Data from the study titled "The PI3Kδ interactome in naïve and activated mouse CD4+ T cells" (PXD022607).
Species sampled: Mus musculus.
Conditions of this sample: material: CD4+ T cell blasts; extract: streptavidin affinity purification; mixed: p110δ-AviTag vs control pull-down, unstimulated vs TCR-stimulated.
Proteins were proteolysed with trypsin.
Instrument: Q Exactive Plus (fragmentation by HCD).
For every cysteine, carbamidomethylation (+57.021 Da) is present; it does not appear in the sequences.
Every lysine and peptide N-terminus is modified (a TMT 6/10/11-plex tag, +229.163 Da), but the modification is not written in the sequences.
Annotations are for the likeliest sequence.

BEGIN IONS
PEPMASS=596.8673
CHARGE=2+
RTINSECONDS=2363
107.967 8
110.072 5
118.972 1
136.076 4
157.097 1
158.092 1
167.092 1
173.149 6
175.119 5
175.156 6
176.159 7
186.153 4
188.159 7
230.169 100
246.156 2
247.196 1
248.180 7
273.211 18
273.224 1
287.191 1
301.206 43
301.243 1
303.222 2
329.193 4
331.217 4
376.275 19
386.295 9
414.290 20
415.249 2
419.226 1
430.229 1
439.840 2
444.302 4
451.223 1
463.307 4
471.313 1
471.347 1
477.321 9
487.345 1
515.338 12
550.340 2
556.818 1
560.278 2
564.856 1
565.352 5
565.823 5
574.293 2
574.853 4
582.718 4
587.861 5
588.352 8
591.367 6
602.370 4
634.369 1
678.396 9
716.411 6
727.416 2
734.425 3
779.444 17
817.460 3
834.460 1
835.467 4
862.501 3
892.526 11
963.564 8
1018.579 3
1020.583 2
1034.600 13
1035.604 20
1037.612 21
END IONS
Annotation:
376.28: y1
477.32: y2
591.37: y3
678.40: y4
779.44: y5
892.53: y6
301.21: b1
414.29: b2
515.34: b3
602.37: b4
716.41: b5
817.46: b6
273.21: a1
386.30: a2
487.35: a3
587.86: precursor-H2O 2+
588.35: precursor-NH3 2+
230.17: tag ion
Proposed peptides:
1) AITSNTK	0.99
Calculated mass: 1191.7229 Da; Error: -2.4 ppm; Intensity explained: 60%; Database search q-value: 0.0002; Taxon: Mus musculus